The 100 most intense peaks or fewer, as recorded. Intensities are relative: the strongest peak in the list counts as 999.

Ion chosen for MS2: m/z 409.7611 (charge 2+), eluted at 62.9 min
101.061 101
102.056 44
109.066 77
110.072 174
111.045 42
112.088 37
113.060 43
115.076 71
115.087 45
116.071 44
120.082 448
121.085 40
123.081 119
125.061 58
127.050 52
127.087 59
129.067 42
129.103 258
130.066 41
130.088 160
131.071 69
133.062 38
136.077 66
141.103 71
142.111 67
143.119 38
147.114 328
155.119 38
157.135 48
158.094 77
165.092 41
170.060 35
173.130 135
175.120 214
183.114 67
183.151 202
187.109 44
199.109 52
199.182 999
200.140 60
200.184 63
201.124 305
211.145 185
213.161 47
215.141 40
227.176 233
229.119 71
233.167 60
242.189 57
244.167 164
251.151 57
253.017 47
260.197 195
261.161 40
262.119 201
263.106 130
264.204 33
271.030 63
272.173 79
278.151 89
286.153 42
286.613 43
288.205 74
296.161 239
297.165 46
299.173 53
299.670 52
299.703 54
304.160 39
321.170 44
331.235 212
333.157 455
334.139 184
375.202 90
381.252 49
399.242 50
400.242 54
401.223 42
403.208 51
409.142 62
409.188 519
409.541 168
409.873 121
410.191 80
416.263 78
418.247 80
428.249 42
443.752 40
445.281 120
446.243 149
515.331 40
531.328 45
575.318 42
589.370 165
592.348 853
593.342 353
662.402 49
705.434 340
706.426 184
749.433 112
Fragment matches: y1 +K 147.114, y2 +L 260.197, y3 +A 331.235, y4 +N 445.281, y5 +F 592.348, y6 +L 705.434, b2 +LL 227.176, y1-H2O 129.103, y1-NH3 130.088, y2-H2O 242.189, y4-NH3 428.249, y5-NH3 575.318, a2 199.182, int. NAL 299.173, int. FNA 333.157, int. LFN 375.202, int. LFNA 446.243, immonium F 120.082, immonium F isotope 121.085, a2 isotope 200.184
Match: LLFNALK
Chance of being right: 99%
Modified residues: none
Molecular formula: C40H67N9O9
Calculated monoisotopic mass: 817.5062 Da
Error: +1.8 ppm
Bonds covered: 6 of 6
Taxon: Homo sapiens
Observed mass: 817.508 Da
Order not fixed by the main ion series: none
Probable co-eluting peptide: NILHSFVQLR [z=3] - y1 175.120, y2 288.205, y3 416.263, y4 515.331, y5 662.402, y6 749.433

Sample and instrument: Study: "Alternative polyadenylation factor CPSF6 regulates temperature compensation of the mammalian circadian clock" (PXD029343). The sample originates from Homo sapiens. The sample: strain: U-2 OS; material: cells. Peptides were generated by digestion with trypsin. Instrument = Q Exactive HF; fragmentation = HCD.